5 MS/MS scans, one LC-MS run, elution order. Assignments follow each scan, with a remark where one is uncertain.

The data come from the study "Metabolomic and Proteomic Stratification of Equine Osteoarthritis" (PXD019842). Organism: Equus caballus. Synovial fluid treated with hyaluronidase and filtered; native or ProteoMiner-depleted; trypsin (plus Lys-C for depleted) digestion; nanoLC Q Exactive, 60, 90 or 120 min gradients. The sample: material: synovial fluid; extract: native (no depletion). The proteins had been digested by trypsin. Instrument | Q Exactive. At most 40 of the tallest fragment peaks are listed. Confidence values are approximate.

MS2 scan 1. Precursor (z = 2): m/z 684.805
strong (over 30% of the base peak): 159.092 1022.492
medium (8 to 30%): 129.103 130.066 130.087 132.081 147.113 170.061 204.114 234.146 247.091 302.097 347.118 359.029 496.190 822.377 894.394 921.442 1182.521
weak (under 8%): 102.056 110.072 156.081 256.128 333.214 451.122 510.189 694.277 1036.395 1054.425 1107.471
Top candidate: WC[+57.0215]TVSNHEVSK + a sodium ion in place of a proton (+21.982 Da) (site open)
Probability: 90%
Precursor neutral mass: 1367.595 Da
Fragment annotation: 159.092 immonium W, 1022.492 y9, 234.146 y2, 129.103 y1-H2O, 1182.521 y10, 822.377 y7, 147.113 y1, 921.442 y8, 347.118 b2, 130.087 y1-NH3, 1036.395 b8, 510.189 b8-NH3 2+, 110.072 immonium H, 333.214 y3

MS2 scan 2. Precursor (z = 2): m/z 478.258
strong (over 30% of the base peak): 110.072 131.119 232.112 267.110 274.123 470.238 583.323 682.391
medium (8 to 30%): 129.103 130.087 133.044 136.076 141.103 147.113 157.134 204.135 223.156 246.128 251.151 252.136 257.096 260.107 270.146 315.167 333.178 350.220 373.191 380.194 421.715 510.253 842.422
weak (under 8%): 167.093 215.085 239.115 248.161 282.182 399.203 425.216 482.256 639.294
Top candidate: LC[+57.0215]VLHE[+57.0215]K
Probability: 75%
Precursor neutral mass: 954.501 Da
Fragment annotation: 110.072 immonium H, 470.238 y3, 583.323 y4, 274.123 b2, 682.391 y5, 232.112 internal-C[+57.0215]V-CO, 842.422 y6, 333.178 y2, 315.167 y2-H2O, 251.151 internal-LH, 350.220 internal-VLH, 133.044 immonium C(cam), 246.128 a2, 223.156 internal-LH-CO, 129.103 y1-H2O, 130.087 y1-NH3, 260.107 internal-C[+57.0215]V, 147.113 y1, 373.191 b3, 421.715 y6 2+, 510.253 internal-C[+57.0215]VLH

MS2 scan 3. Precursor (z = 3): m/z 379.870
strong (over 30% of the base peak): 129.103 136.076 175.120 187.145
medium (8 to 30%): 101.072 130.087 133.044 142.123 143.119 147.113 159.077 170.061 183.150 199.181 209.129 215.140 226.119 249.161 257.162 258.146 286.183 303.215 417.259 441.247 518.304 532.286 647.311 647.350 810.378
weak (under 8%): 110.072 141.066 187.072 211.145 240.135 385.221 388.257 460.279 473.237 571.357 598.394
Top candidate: TLIYGDD[+57.0215]KR
Probability: 35%
Other possibilities: TLIYGD[+57.0215]DKR 35%
Precursor neutral mass: 1136.588 Da
Fragment annotation under the best match: 187.145 a2, 136.076 immonium Y, 175.120 y1, 303.215 y2, 810.378 y6, 647.311 y5, 215.140 b2, 473.237 b8-H2O 2+

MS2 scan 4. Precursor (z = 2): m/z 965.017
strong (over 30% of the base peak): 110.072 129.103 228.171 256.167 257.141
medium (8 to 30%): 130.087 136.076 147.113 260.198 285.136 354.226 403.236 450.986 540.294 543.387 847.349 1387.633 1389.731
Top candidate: [+57.0215]-VVFHPDYQEVDIGLIK
Probability: 40%
Precursor neutral mass: 1928.019 Da
Fragment annotation: 129.103 a1, 110.072 immonium H, 256.167 b2, 228.171 a2, 257.141 internal-FH-CO, 147.113 y1, 260.198 y2, 540.294 b4, 403.236 b3, 130.087 y1-NH3, 136.076 immonium Y, 543.387 y5, 285.136 internal-FH, 1389.731 y12

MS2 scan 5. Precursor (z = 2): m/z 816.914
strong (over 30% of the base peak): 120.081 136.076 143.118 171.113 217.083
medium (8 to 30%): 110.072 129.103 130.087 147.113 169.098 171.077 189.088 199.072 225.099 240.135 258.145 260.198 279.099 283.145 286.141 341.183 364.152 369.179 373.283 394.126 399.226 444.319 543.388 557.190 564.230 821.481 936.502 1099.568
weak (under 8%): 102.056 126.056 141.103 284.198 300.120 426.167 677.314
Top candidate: GISEFYDYDVALIK
Probability: 99%
Modifications: none; Calculated mass: 1631.8083 Da; Intensity explained: 85%; Precursor neutral mass: 1631.813 Da
Fragment annotation: 143.118 a2, 120.081 immonium F, 217.083 internal-SE, 171.113 b2, 136.076 immonium Y, 189.088 internal-SE-CO, 147.113 y1, 240.135 b3-H2O, 129.103 y1-H2O, 444.319 y4, 258.145 b3, 286.141 internal-DVA, 279.099 internal-YD, 1099.568 y9, 130.087 y1-NH3, 260.198 y2, 394.126 internal-DYD, 199.072 internal-SE-H2O, 543.388 y5, 936.502 y8, 364.152 internal-SEF, 369.179 b4-H2O, 557.190 internal-YDYD, 821.481 y7, 399.226 internal-DVAL, 373.283 y3, 426.167 internal-FYD, 102.056 immonium E, 284.198 internal-VAL